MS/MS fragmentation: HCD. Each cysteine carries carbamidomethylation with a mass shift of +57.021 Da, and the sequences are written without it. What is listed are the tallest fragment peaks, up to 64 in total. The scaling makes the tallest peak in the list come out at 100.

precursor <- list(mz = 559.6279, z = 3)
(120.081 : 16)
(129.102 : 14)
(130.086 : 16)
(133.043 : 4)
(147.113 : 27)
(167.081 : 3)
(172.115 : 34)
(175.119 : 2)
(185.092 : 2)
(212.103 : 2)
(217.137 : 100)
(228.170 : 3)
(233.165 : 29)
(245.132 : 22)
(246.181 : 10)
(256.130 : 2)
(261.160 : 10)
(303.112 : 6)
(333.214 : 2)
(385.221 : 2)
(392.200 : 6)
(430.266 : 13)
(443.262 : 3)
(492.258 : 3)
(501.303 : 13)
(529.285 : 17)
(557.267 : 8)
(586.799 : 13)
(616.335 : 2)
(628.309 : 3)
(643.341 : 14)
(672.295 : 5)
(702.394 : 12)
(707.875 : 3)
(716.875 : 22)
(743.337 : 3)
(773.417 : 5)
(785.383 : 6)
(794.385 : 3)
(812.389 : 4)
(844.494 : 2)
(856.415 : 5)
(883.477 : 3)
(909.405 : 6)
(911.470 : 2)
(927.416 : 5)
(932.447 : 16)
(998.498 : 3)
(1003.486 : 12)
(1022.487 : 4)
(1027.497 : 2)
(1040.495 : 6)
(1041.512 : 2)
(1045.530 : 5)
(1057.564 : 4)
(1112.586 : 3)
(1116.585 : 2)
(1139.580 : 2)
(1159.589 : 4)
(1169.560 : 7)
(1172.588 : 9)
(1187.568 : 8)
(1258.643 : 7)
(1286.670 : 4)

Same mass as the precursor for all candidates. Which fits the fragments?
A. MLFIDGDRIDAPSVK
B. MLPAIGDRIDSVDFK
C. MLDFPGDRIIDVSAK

A, namely MLFIDGDRIDAPSVK.

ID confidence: 99%
Ions assigned: [(217.14, "a2+"), (233.17, "internal LF-CO"), (147.11, "y1+"), (245.13, "b2+"), (716.88, "y13++"), (529.29, "y10++"), (130.09, "y1-NH3+"), (120.08, "immonium F"), (129.10, "y1-H2O+"), (643.34, "y12++"), (586.80, "y11++"), (501.30, "y5+"), (430.27, "y4+"), (246.18, "y2+"), (261.16, "internal LF"), (1172.59, "y11+"), (392.20, "b3+"), (773.42, "y14++"), (1057.56, "y10+"), (228.17, "y2-H2O+"), (492.26, "y9-NH3++"), (707.88, "y13-H2O++"), (443.26, "y8++"), (167.08, "internal PS-H2O"), (333.21, "y3+"), (385.22, "internal DRI"), (185.09, "internal PS"), (256.13, "internal APS"), (616.34, "y6+")]